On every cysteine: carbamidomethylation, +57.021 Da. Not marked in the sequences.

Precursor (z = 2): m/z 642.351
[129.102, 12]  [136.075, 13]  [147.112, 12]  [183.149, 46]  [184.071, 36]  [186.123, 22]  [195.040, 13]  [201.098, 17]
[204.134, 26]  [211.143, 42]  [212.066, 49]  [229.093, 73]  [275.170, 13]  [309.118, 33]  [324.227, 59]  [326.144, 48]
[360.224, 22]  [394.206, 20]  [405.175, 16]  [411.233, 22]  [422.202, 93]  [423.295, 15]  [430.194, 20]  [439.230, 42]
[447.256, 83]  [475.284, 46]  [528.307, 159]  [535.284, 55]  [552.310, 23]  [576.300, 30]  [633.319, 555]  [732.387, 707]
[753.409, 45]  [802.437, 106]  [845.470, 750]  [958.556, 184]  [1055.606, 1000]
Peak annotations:
129.102	y1-H2O
147.112	y1
183.149	int PL-CO
186.123	y2-H2O
201.098	a2
204.134	y2
211.143	int PL
212.066	b2-NH3
229.093	b2
309.118	b3-NH3
324.227	int PLL
326.144	b3
360.224	y4
411.233	a4
422.202	b4-NH3
423.295	int PLLV
439.230	b4
447.256	y5
528.307	y11^2+
535.284	b5-NH3
552.310	b5
576.300	y6
633.319	y7
732.387	y8
845.470	y9
958.556	y10
1055.606	y11
Leading candidate: NNPLLVGESGVGK (confident, 99%)
Modifications: none | Formula: C55H94N16O19 | Calculated monoisotopic mass: 1282.6881 Da | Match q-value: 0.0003 | Precursor neutral mass: 1282.687 Da | Order not fixed by the main ion series: G10-V11

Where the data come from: The proteins were cleaved with trypsin. Run on Q Exactive.